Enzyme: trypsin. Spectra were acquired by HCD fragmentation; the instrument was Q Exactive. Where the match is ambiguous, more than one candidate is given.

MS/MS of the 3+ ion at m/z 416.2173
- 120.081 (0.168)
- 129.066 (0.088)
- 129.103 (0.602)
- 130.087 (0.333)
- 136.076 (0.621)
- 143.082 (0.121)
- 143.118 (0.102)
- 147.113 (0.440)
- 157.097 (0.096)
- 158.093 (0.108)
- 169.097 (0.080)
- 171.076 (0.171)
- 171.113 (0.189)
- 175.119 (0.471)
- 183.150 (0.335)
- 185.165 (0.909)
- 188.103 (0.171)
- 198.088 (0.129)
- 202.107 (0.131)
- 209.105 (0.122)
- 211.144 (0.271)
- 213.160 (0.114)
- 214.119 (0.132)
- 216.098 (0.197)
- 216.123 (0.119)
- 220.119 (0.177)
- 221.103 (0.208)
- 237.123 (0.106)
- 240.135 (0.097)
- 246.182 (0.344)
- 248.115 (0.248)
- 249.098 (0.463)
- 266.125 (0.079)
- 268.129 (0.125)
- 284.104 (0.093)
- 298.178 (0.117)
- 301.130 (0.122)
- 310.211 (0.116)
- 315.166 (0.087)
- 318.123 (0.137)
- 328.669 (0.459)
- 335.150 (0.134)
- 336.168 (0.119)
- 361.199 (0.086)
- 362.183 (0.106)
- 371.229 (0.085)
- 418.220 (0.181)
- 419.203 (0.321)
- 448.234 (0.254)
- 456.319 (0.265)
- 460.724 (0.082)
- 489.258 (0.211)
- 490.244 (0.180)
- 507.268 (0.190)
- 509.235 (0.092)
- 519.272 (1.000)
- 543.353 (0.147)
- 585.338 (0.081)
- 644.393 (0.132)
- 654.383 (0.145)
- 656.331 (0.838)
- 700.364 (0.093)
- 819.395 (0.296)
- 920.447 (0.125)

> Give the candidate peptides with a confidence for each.
1. LVNTYHALC[+57.0215]R	secure, 99%

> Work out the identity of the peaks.
136.08 [Imm-Y] | 158.09 [y1-NH3] | 175.12 [y1] | 185.17 [a2] | 213.16 [b2] | 315.17 [internal-VNT] | 318.12 [y2-NH3] | 328.67 [y5²⁺] | 335.15 [y2] | 448.23 [y3] | 460.72 [y7²⁺] | 509.24 [y8-NH3²⁺] | 519.27 [y4] | 656.33 [y5] | 819.40 [y6] | 920.45 [y7]

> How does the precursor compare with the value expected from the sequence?
theoretical_mz=416.2169; error=+1.0 ppm.

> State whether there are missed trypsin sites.
Missed sites: 0.

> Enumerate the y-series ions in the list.
y1, y2, y3, y4, y5, y6 and y7.

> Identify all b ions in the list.
b2.